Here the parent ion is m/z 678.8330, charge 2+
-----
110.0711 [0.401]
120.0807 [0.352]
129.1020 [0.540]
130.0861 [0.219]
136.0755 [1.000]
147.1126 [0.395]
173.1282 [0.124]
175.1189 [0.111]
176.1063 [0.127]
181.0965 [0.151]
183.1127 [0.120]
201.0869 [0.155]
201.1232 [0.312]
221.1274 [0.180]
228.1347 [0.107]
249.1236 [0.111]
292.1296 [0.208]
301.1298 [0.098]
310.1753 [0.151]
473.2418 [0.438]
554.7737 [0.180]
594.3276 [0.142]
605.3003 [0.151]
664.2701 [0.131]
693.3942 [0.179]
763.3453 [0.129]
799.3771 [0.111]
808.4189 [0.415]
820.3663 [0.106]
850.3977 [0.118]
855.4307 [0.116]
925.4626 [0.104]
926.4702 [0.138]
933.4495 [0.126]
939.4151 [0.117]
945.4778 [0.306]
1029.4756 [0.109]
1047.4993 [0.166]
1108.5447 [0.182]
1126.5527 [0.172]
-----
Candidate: FTYHDVGLNYK
Chance of being right: 0.99
Calculated monoisotopic mass: 1355.6510 Da | Backbone bonds with an ion: 10 of 10 | Observed mass: 1355.651 Da | Specificity: one end was not made by the enzyme | Order not shown by the fragments: none
Labelled peaks: 147.1126 [y1] | 310.1753 [y2] | 594.3276 [y5] | 693.3942 [y6] | 808.4189 [y7] | 945.4778 [y8] | 473.2418 [y8^2] | 1108.5447 [y9] | 554.7737 [y9^2] | 605.3003 [y10^2] | 249.1236 [b2] | 664.2701 [b5] | 763.3453 [b6] | 820.3663 [b7] | 933.4495 [b8] | 1047.4993 [b9] | 129.1020 [y1-H2O] | 130.0861 [y1-NH3] | 1029.4756 [b9-H2O] | 221.1274 [a2] | 228.1347 [int(LN)] | 301.1298 [int(YH)] | 110.0711 [immonium H] | 120.0807 [immonium F] | 136.0755 [immonium Y]

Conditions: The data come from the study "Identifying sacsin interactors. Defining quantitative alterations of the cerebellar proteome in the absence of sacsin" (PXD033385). The study covers Homo sapiens and Mus musculus. Sample conditions: strain: C57BL/6; material: cerebellum; genotype: wild type; extract: whole tissue lysate (8 M urea); method: Orbitrap Exploris 480. The digesting enzyme was trypsin. Fragmentation used: HCD.